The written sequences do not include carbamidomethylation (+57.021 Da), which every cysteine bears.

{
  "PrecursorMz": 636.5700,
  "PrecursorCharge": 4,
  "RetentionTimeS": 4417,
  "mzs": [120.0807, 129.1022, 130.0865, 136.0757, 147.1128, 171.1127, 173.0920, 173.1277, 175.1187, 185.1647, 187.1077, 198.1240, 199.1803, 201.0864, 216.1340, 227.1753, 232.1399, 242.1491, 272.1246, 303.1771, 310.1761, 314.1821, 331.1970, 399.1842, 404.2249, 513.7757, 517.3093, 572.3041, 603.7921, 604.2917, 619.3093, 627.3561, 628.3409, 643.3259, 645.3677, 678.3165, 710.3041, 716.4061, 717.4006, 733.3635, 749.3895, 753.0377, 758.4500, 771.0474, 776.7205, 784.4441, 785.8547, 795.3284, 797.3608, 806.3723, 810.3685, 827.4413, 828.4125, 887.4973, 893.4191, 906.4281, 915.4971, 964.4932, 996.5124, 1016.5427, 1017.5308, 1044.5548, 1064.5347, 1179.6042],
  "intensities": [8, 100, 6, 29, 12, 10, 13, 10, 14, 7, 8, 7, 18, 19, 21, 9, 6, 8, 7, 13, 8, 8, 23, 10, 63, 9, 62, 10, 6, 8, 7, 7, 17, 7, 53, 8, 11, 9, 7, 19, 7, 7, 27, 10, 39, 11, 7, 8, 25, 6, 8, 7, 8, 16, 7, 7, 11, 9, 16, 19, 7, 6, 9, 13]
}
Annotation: 175.12 (y1 +R), 232.14 (y2 +G), 303.18 (y3 +A), 404.22 (y4 +T), 517.31 (y5 +I), 645.37 (y6 +Q), 758.45 (y7 +L), 887.50 (y8 +E), 1016.54 (y9 +Q(deam)), 1179.60 (y10 +Y), 776.72 (y20^3), 216.13 (b2 +SK), 893.42 (b15^2), 627.36 (y6-18), 628.34 (y6-17), 314.18 (y6-18^2), 198.12 (b2-18), 173.09 (int(TA)), 201.09 (int(EA)), 242.15 (int(LQ)), 272.12 (int(AEA)), 136.08 (immonium Y)
Possible sequences:
- SKDEAEALYQTKYQ(deam)ELQITAGR	98%
Modifications: deamidation on Q14
Calculated monoisotopic mass: 2542.2551 Da
Mass error: -1.7 ppm
Matched intensity: 48%
Backbone bonds with an ion: 11 of 21
Protein: Keratin, type II cytoskeletal 1b (KRT77, Q7Z794)
Organism: Homo sapiens
Measured neutral mass: 2542.251 Da
Stretches of unproven order: S1-K2, D3-K12

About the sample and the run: The sample derives from Homo sapiens. Sample details: run type: fraction series; strain: HEK293; material: cells; dose: 250 µg peptide; fraction: 05. enzyme=trypsin. Fragmentation was done with HCD.